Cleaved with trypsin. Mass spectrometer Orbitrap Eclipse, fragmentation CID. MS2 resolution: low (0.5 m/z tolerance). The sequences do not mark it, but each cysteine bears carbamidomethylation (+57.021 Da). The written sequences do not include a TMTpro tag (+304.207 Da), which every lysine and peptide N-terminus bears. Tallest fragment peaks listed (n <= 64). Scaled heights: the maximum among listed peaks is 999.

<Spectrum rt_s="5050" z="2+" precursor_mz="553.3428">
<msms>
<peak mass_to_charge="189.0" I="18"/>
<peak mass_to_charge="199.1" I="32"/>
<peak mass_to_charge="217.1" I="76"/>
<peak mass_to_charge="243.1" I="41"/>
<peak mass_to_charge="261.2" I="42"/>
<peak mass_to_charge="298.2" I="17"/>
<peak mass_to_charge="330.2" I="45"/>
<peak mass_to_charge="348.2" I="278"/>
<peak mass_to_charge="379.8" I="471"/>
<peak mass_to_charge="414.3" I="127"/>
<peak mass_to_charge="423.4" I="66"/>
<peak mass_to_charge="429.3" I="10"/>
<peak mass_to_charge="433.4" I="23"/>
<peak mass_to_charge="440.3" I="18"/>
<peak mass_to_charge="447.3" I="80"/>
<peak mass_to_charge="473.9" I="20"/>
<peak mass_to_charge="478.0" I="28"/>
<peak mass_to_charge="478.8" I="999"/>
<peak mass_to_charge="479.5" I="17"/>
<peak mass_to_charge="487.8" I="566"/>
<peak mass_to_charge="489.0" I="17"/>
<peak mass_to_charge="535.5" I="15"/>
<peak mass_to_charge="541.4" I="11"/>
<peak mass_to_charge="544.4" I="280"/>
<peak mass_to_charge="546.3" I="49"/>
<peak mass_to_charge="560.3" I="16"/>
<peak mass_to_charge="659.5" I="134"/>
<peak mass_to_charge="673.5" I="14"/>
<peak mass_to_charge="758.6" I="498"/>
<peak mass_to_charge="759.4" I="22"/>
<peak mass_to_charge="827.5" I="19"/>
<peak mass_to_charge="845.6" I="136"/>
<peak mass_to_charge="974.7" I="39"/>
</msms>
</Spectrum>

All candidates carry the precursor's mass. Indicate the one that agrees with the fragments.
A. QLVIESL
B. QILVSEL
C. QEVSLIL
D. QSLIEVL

Which one? B, QILVSEL.

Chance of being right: 99%
Fragment matches: 243.1 y2-H2O | 261.2 y2 | 330.2 y3-H2O | 348.2 y3 | 429.3 y4-H2O | 433.4 b1 | 447.3 y4 | 544.4 parent-H2O^2 | 546.3 b2 | 659.5 b3 | 758.6 b4 | 827.5 b5-H2O | 845.6 b5 | 974.7 b6